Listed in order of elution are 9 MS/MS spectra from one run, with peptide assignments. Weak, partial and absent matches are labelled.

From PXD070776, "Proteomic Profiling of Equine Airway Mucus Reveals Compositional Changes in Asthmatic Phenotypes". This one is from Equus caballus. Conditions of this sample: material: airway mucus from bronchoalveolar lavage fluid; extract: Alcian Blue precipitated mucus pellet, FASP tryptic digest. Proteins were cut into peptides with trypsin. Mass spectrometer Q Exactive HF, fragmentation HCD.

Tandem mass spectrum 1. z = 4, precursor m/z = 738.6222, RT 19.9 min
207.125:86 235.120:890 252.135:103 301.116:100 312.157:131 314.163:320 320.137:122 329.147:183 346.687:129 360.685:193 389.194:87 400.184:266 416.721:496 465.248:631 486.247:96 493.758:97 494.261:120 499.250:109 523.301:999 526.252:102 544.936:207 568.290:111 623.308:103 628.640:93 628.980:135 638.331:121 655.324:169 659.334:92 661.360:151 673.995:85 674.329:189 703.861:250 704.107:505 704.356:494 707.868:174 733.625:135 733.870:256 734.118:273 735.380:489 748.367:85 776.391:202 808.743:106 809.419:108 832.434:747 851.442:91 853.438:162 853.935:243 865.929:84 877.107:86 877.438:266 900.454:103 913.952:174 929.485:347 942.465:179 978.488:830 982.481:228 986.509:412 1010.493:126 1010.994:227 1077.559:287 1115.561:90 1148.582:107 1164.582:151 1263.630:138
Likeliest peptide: HPPHGPPPLGPC(+57.02)PHGPPPHGPPPDGPPPR selected as M+2 (99%)
PTMs: carbamidomethylation on C12
Formula: C135H193N41O33S
Stretches of unproven order: P3-G5, P8-L9, P11-C12, P13-G15, G25-R29
Peak assignments: a2 at 207.125 | b2 at 235.120 | int. GPP at 252.135 | b6++ at 312.157 | b3-H2O at 314.163 | b7++ at 360.685 | int. PPHG at 389.194 | y8++ at 416.721 | y9++ at 465.248 | int. PPHGP at 486.247 | y10++ at 493.758 | b10++ at 494.261 | y5 at 523.301 | b5 at 526.252 | b16+++ at 544.936 | b6 at 623.308 | y6 at 638.331 | b19+++ at 655.324 | y20+++ at 673.995 | b20+++ at 674.329 | y28++++ at 703.861 | y28++++ iso1 at 704.107 | y28++++ iso2 at 704.356 | y14++ at 707.868 | precursor-H2O++++ at 733.625 | precursor-NH3++++ at 733.870 | precursor-NH3++++ iso1 at 734.118 | y7 at 735.380 | y23+++ at 776.391 | y24+++ at 808.743 | y8 at 832.434 | y17++ at 853.438 | y17++ iso1 at 853.935 | b18++ at 913.952 | y9 at 929.485 | b19++ at 982.481 | y10 at 986.509 | y20++ at 1010.493 | b20++ at 1010.994 | y22++ at 1115.561

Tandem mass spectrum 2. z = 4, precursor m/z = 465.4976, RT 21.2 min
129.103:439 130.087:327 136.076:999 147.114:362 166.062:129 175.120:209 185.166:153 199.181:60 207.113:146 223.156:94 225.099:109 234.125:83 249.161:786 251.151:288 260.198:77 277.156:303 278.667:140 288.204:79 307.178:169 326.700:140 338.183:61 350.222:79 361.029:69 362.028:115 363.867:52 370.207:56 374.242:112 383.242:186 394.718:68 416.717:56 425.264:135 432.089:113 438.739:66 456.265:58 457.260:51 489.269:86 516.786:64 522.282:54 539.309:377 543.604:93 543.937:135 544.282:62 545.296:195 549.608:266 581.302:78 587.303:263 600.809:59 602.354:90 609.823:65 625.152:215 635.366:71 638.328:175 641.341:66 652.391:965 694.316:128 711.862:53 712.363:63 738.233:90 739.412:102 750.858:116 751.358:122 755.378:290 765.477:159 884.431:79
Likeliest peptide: VLHSFGEGVH(+57.02)HLDNLK (40%); or VLHSFGE(+57.02)GVHHLDNLK (20%); or other (40%)
Peak assignments (first sequence): y1-H2O at 129.103 | y1-NH3 at 130.087 | y1 at 147.114 | a2 at 185.166 | y2 at 260.198 | int. LHS at 338.183 | b3 at 350.222 | y9+++ at 363.867 | y6++ at 370.207 | y3 at 374.242 | y4 at 489.269 | y8++ at 516.786 | y9++ at 545.296 | y14+++ at 549.608 | y15+++ at 587.303 | y10-H2O++ at 600.809 | y5 at 602.354 | y10++ at 609.823 | y11++ at 638.328 | b6 at 641.341 | y12++ at 711.862 | y12++ iso1 at 712.363 | y6 at 739.412 | y13++ at 755.378

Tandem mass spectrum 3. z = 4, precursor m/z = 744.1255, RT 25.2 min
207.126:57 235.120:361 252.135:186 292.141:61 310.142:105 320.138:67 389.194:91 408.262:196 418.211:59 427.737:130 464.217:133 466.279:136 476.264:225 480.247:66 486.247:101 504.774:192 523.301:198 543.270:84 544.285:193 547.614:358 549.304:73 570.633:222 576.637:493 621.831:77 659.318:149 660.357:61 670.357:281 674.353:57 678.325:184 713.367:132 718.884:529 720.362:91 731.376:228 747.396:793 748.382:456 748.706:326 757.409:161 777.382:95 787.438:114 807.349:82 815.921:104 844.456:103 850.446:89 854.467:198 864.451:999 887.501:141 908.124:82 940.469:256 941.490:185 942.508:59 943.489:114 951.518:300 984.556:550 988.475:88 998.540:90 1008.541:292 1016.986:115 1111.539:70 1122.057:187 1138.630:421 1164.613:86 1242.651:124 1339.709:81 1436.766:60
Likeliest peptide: GPPPDGPLPLGPC(+47.98)PHGPPPHGPPPHGPPPR (85%); or other (15%)
PTMs: trioxidation on C13
Formula: C135H197N39O36S
Precursor error: +7.6 ppm
Stretches of unproven order: G1-P2, P4-D5, G6-L8, P9-L10, P12-C13, P19-H20, P27-R30
Peak assignments: int. PH-CO at 207.126 | int. PH at 235.120 | b3 at 252.135 | int. PHG at 292.141 | int. PPD at 310.142 | int. PHGP at 389.194 | y8++ at 427.737 | b5 at 464.217 | y4 at 466.279 | y9++ at 476.264 | int. PDGPL at 480.247 | int. PHGPP at 486.247 | y10++ at 504.774 | y5 at 523.301 | y16+++ at 544.285 | y17+++ at 576.637 | y12++ at 621.831 | y19+++ at 659.318 | y6 at 660.357 | y13++ at 670.357 | y20+++ at 678.325 | b8-H2O at 713.367 | y14++ at 718.884 | b8 at 731.376 | y15++ at 747.396 | y7 at 757.409 | y16++ at 815.921 | y8 at 854.467 | y17++ at 864.451 | y27+++ at 908.124 | y28+++ at 940.469 | y9 at 951.518 | y19++ at 988.475 | b11 at 998.540 | y10 at 1008.541 | y20++ at 1016.986 | y22++ at 1122.057 | y12 at 1242.651 | y13 at 1339.709 | y14 at 1436.766

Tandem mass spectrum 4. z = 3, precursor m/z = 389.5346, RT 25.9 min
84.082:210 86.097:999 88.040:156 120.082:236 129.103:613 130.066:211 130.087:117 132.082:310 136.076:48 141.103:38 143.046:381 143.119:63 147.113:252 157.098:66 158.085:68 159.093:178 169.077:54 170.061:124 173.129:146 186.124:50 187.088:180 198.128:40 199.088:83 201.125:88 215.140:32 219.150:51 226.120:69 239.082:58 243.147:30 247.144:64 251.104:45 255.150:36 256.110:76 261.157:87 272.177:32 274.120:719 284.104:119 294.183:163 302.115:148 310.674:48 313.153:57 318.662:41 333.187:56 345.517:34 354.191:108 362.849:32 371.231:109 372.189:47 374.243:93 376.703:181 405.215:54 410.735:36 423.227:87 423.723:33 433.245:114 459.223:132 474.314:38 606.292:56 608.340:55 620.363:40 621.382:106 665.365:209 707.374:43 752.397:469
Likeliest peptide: DWLSGK(+57.02)EFK (75%); or other (25%)
Peak assignments: immonium K-NH3 at 84.082 | immonium L/I at 86.097 | a1 at 88.040 | immonium F at 120.082 | y1-H2O at 129.103 | y1-NH3 at 130.087 | y1 at 147.113 | immonium W at 159.093 | int. LS-CO at 173.129 | int. LS at 201.125 | int. GK(+57.02) at 243.147 | a2 at 274.120 | b2-H2O at 284.104 | y2 at 294.183 | b2 at 302.115 | y5++ at 333.187 | int. GK(+57.02)E at 372.189 | y6++ at 376.703 | y3-H2O at 405.215 | y3 at 423.227 | y7++ at 433.245 | int. SGK(+57.02)E at 459.223 | y4 at 608.340 | y5 at 665.365 | y6 at 752.397

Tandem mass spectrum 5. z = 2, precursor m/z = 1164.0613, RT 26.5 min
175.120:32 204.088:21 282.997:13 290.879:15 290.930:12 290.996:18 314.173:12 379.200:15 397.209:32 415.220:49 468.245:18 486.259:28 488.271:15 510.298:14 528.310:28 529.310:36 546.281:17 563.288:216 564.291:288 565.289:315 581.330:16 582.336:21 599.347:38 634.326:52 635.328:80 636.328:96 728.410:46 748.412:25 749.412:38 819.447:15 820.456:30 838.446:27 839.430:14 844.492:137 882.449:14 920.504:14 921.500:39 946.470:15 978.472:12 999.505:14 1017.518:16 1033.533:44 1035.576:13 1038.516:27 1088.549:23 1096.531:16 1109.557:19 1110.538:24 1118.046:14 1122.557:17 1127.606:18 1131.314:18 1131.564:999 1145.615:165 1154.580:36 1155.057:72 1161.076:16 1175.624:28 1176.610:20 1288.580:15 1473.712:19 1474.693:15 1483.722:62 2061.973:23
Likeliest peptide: LQEEM(+15.99)VQREEAESTLQSFR selected as M+1 (60%); or other (40%)
Peak assignments: y1 at 175.120 | y7 at 838.446 | y16-CH4SO++ at 946.470 | y16++ at 978.472 | y9 at 1038.516 | precursor-CH4SO++ at 1131.564 | precursor-NH3++ at 1155.057 | b10 at 1288.580

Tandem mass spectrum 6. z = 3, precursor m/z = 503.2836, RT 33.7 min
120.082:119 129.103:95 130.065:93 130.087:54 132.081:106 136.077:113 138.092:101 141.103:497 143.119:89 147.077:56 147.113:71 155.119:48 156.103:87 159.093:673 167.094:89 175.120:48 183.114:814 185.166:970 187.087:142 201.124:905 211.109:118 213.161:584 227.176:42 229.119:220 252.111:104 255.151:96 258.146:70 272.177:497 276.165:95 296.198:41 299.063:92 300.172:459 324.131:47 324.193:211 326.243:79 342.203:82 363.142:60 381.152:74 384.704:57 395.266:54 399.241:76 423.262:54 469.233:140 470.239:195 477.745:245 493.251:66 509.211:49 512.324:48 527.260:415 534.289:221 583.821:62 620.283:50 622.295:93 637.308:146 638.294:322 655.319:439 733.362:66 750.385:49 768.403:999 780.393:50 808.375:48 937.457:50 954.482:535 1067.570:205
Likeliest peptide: EVLVLWLQGH(+57.02)EK (90%)
PTMs: carbamidomethylation on H10
Formula: C70H110N18O19
Precursor error: +6.3 ppm
Stretches of unproven order: E1-V2, H10-E11
Peak assignments: y1-H2O at 129.103 | y1-NH3 at 130.087 | y1 at 147.113 | immonium W at 159.093 | int. VL-CO at 185.166 | a2 at 201.124 | b2-H2O at 211.109 | int. VL at 213.161 | b2 at 229.119 | int. GH(+57.02) at 252.111 | y2-H2O at 258.146 | int. LW-CO at 272.177 | int. LW at 300.172 | int. H(+57.02)E at 324.131 | b3-H2O at 324.193 | int. LVL at 326.243 | b3 at 342.203 | int. GH(+57.02)E-H2O at 363.142 | int. GH(+57.02)E at 381.152 | y6++ at 384.704 | int. VLW at 399.241 | b4-H2O at 423.262 | y7-NH3++ at 469.233 | y3 at 470.239 | y7++ at 477.745 | int. LQGH(+57.02) at 493.251 | int. QGH(+57.02)E at 509.211 | int. LVLW at 512.324 | y4 at 527.260 | y8++ at 534.289 | y9++ at 583.821 | y5-H2O at 637.308 | y5-NH3 at 638.294 | y5 at 655.319 | y6-H2O at 750.385 | y6 at 768.403 | y7-NH3 at 937.457 | y7 at 954.482 | y8 at 1067.570

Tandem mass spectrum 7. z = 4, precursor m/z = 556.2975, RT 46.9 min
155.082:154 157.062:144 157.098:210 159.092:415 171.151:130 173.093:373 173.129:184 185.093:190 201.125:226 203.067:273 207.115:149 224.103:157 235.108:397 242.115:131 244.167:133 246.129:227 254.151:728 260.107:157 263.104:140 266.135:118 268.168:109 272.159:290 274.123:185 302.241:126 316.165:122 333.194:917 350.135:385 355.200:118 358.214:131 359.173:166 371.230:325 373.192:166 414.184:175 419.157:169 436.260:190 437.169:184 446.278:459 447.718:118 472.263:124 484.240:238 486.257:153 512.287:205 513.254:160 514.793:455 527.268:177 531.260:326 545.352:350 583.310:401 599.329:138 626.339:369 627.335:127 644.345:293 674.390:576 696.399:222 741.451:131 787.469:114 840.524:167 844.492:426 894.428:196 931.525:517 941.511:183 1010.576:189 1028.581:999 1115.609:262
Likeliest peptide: ATVVC(+57.02)LISDFSPSGLEVIWK selected as M+1 (99%)
PTMs: carbamidomethylation on C5
Formula: C102H161N23O30S
Stretches of unproven order: A1-T2, I7-F10, W19-K20
Peak assignments: b2-H2O at 155.082 | int. SP-CO at 157.098 | immonium W at 159.092 | b2 at 173.093 | int. TV-CO at 173.129 | int. SP at 185.093 | int. TV at 201.125 | int. SD at 203.067 | int. FS-CO at 207.115 | int. PSG-H2O at 224.103 | int. FS at 235.108 | int. PSG at 242.115 | a3 at 244.167 | int. C(+57.02)L-CO at 246.129 | b3-H2O at 254.151 | int. VC(+57.02) at 260.107 | int. DF at 263.104 | b3 at 272.159 | int. C(+57.02)L at 274.123 | y2-NH3 at 316.165 | y2 at 333.194 | int. SDF at 350.135 | int. PSGL at 355.200 | int. VVC(+57.02) at 359.173 | b4 at 371.230 | int. VC(+57.02)L at 373.192 | int. SDFS at 437.169 | y3 at 446.278 | int. VVC(+57.02)L at 472.263 | int. PSGLE at 484.240 | b5-H2O at 513.254 | y9++ at 514.793 | b5 at 531.260 | y4 at 545.352 | int. PSGLEV at 583.310 | b6-H2O at 626.339 | b6 at 644.345 | y5 at 674.390 | y6 at 787.469 | y7 at 844.492 | y8 at 931.525 | y9-H2O at 1010.576 | y9 at 1028.581 | y10 at 1115.609

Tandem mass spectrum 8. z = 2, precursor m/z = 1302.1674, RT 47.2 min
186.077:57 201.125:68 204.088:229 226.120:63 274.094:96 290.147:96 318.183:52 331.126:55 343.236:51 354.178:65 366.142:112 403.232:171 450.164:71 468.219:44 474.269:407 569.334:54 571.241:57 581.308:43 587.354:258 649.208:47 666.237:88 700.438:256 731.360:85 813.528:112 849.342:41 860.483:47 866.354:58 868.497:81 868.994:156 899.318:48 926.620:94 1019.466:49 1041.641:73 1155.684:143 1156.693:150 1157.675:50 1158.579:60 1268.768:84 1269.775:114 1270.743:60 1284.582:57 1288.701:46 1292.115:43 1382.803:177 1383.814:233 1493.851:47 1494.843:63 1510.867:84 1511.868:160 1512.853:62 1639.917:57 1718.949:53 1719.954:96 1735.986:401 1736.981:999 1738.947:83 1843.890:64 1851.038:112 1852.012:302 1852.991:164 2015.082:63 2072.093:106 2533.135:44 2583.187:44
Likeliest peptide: SISENGYDPQ(+0.98)QNLNDLLLLALDR selected as M+1 (40%); or SISENGYDPQQN(+0.98)LNDLLLLALDR selected as M+1 (25%); or SISENGYDPQQ(+0.98)NLNDLLLLALDR selected as M+1 (20%); or other (15%)
Peak assignments (first sequence): b2 at 201.125 | y2 at 290.147 | int. SEN at 331.126 | y3 at 403.232 | int. NGYD at 450.164 | y4 at 474.269 | y5-H2O at 569.334 | b6-NH3 at 571.241 | y5 at 587.354 | y6 at 700.438 | y7 at 813.528 | b8-NH3 at 849.342 | y15-NH3++ at 860.483 | b8 at 866.354 | y15++ at 868.994 | y8 at 926.620 | y9 at 1041.641 | y10 at 1155.684 | y10 iso1 at 1156.693 | y11 at 1268.768 | y11 iso1 at 1269.775 | y12 at 1382.803 | y12 iso1 at 1383.814 | y13-NH3 at 1493.851 | y13-NH3 iso1 at 1494.843 | y13 at 1510.867 | y13 iso1 at 1511.868 | y14 at 1639.917 | y15-H2O at 1718.949 | y15-NH3 at 1719.954 | y15 at 1736.981 | y16 at 1852.012 | y17 at 2015.082 | y18 at 2072.093

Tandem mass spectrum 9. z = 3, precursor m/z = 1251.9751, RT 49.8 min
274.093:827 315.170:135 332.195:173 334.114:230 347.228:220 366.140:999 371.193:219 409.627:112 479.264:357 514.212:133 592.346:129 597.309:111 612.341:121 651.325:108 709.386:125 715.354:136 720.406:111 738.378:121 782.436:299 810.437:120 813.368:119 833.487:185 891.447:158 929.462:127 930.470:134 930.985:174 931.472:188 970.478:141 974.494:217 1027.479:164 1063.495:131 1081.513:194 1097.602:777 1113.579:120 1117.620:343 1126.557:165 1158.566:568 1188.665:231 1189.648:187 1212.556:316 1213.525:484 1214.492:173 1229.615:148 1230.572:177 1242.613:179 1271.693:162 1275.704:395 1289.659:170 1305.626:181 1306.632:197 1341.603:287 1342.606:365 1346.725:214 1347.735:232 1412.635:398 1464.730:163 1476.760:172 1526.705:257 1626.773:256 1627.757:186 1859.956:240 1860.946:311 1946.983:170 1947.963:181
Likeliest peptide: LEQLQGIITATSANTELVLETLAEMDDLEDFLSK selected as M+3 (65%); or LEQLQGIITATSAN(+0.98)TELVLETLAEMDDLEDFLSK selected as M+2 (20%)
Peak assignments (first sequence): y3 at 347.228 | b3 at 371.193 | b5 at 612.341 | y6 at 738.378 | b7 at 782.436 | y9-H2O at 1063.495 | y9 at 1081.513 | y10 at 1212.556 | y11 at 1341.603 | y11 iso1 at 1342.606 | y12 at 1412.635 | y14 at 1626.773